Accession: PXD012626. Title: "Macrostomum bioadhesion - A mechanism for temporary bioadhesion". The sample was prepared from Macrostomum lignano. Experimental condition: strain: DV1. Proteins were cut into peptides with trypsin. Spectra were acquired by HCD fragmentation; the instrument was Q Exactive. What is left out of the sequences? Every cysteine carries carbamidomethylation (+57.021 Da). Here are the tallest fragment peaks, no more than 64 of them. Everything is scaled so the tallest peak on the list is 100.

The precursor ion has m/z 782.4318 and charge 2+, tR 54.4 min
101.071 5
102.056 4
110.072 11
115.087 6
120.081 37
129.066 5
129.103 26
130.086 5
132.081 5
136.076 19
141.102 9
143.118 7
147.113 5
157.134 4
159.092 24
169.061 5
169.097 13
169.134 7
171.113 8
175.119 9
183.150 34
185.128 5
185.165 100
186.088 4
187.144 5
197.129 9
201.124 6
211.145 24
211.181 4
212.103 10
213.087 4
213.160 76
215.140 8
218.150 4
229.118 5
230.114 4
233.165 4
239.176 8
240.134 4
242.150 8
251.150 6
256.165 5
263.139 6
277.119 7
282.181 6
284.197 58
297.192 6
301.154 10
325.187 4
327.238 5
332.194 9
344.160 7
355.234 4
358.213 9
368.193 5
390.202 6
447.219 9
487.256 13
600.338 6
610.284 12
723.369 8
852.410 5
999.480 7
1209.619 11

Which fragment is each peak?
147.113 -> y1 +K; 218.150 -> y2 +A; 332.194 -> y3 +N; 447.219 -> y4 +D; 610.284 -> y5 +Y; 723.369 -> y6 +L; 852.410 -> y7 +E; 999.480 -> y8 +F; 1209.619 -> y10 +PL; 213.160 -> b2 +LV; 284.197 -> b3 +A; 355.234 -> b4 +A; 129.103 -> y1-H2O; 130.086 -> y1-NH3; 201.124 -> y2-NH3; 185.165 -> a2; 327.238 -> a4; 141.102 -> int. AP-CO; 143.118 -> int. VA-CO; 169.097 -> int. AP; 171.113 -> int. VA; 183.150 -> int. PL-CO; 186.088 -> int. NA; 211.145 -> int. PL; 240.134 -> int. AAP; 242.150 -> int. VAA; 277.119 -> int. FE; 282.181 -> int. APL; 358.213 -> int. PLF; 390.202 -> int. LFE; 487.256 -> int. PLFE; 600.338 -> int. PLFEL; 102.056 -> imm(E); 120.081 -> imm(F); 136.076 -> imm(Y)

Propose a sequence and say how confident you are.
LVAAPLFELYDNAK
Confidence in the match: 90%

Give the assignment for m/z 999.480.
m/z 999.480 is labelled y8, which refers to the last 8 residues (FELYDNAK), charge 1+.